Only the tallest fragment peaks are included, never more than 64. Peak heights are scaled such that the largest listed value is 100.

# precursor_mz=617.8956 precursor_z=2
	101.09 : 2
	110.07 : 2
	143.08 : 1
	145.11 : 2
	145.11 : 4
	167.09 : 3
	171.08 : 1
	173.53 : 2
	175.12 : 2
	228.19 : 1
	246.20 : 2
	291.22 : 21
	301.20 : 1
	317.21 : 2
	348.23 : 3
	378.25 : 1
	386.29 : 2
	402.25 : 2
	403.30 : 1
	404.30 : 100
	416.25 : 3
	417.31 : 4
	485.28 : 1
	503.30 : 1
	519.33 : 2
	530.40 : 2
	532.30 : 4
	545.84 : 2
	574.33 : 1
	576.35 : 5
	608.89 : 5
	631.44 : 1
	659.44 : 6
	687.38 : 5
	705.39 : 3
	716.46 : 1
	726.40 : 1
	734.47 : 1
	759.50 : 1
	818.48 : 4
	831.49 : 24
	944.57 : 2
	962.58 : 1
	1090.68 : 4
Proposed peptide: [iTRAQ4plex]-K[iTRAQ4plex]LEGDLK[iTRAQ4plex]
Match confidence: doubtful, 30%
Close rivals: [iTRAQ4plex]-K[iTRAQ4plex]LEGDIK[iTRAQ4plex] [doubtful, 30%]; [iTRAQ4plex]-K[iTRAQ4plex]IEGDLK[iTRAQ4plex] [doubtful, 30%]
These differ only by I and L, which have the same mass.
Observed mass: 1233.777 Da
Matched peaks, taking the likeliest candidate:
291.22: y1
386.29: y2-H2O
404.30: y2
416.25: b5^2
417.31: b1
519.33: y3
530.40: b2
576.35: y4
608.89: precursor-H2O^2
631.44: a3
659.44: b3
687.38: y5-H2O
705.39: y5
716.46: b4
818.48: y6
831.49: b5
944.57: b6

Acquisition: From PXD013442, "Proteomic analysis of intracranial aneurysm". The sample was sourced from Homo sapiens. Sample details: material: brain vessel tissue; groups in itraq mix: control and three intracranial aneurysm subgroups (pooled). For digestion, trypsin was used. Instrument and fragmentation method: LTQ Orbitrap, HCD.